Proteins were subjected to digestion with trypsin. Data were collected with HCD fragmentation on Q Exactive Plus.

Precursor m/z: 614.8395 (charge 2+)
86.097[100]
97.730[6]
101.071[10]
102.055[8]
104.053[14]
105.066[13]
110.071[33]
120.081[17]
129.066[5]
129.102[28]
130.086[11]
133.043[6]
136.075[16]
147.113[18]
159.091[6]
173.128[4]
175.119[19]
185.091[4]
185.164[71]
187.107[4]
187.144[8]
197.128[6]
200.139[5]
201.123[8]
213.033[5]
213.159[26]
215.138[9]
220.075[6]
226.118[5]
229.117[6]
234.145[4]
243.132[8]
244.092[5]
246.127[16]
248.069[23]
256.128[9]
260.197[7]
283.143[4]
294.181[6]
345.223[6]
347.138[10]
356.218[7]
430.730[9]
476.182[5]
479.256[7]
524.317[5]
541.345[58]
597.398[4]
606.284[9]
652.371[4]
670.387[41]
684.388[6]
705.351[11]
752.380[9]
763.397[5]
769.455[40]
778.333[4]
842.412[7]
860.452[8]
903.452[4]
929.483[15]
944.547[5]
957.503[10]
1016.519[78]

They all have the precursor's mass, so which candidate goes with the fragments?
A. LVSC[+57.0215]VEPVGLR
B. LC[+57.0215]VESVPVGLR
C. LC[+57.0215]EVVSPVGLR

A fits best. Per candidate, the matched b and y ions number 8 for A, 3 for B and 3 for C.

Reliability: 99%
Marked peaks: L/I immonium at 86.097, E immonium at 102.055, C(cam) immonium at 133.043, y1 at 175.119, a2 at 185.164, internal VS at 187.107, internal PV at 197.128, internal VE-CO at 201.123, b2 at 213.159, internal SC[+57.0215]-CO at 220.075, internal VE at 229.117, internal SC[+57.0215] at 248.069, y3 at 345.223, internal VSC[+57.0215] at 347.138, internal SC[+57.0215]VE at 476.182, y5-NH3 at 524.317, y5 at 541.345, y6-H2O at 652.371, y6 at 670.387, y7 at 769.455, y8 at 929.483, y9 at 1016.519